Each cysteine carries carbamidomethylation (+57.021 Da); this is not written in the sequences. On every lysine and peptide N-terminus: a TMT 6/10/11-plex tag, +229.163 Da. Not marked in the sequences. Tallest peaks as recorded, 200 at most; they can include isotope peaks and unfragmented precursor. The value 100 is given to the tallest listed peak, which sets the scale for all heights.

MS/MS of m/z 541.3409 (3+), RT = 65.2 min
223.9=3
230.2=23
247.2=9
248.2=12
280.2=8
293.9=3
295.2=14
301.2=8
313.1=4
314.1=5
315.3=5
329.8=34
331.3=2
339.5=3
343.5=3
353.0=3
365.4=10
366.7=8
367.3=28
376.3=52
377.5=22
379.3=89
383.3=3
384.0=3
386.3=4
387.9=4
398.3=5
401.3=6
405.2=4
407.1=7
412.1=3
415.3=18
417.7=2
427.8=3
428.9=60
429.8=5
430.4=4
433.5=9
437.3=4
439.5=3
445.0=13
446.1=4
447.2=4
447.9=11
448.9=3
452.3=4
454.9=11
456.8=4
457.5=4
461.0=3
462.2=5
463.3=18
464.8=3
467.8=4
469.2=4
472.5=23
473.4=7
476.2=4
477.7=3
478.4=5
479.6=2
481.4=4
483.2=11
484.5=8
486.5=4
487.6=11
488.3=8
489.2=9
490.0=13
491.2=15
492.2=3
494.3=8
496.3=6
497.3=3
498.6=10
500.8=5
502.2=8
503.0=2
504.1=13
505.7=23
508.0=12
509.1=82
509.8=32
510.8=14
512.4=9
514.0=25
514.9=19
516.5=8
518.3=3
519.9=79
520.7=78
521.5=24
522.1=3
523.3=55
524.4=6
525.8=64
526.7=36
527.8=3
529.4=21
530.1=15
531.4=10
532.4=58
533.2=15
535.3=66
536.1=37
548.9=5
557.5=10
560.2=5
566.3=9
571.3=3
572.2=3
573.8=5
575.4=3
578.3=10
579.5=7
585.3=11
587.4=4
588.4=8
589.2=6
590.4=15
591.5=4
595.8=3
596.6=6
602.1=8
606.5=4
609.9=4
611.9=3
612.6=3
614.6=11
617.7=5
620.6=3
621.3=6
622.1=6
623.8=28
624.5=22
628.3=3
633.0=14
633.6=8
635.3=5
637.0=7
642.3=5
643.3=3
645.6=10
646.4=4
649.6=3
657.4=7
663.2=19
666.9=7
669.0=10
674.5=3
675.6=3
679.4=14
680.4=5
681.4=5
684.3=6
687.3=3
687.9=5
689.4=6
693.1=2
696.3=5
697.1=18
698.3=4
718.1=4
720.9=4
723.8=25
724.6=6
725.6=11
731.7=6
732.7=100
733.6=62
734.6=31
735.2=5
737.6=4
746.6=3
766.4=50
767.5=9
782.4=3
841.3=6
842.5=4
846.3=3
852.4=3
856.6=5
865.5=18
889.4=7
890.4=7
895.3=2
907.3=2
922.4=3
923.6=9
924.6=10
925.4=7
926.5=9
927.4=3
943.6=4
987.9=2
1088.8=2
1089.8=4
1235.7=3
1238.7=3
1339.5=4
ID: KAVVSTSDK [0.99]
Molecular formula: C63[13C]12H131N14[15N]3O21
Calculated mass: 1621.0019 Da
Mass error: -0.6 ppm
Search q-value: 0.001
Species: Homo sapiens
Peak annotations: 329.8 = b2++, 376.3 = y1+, 379.3 = b3++, 428.9 = b4++, 433.5 = y6++, 472.5 = b5++, 483.2 = y7++, 491.2 = y2+, 492.2 = y2+ isotope, 514.0 = b6-H2O++, 535.3 = p-H2O+++, 557.5 = b7-H2O++, 566.3 = b7++, 578.3 = y3+, 587.4 = b1+, 623.8 = b8++, 679.4 = y4+, 680.4 = y4+ isotope, 766.4 = y5+, 767.5 = y5+ isotope, 856.6 = b4+, 865.5 = y6+, 943.6 = b5+

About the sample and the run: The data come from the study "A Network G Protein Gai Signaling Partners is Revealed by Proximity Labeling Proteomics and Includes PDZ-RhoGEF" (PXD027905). The sample was taken from Homo sapiens. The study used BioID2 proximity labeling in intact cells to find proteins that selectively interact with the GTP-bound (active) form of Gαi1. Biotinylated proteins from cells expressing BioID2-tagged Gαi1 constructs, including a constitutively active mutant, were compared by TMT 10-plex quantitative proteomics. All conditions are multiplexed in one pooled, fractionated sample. Peptides were produced with trypsin as the protease. Acquired on Orbitrap Fusion with CID. MS2 resolution: low (0.5 m/z tolerance).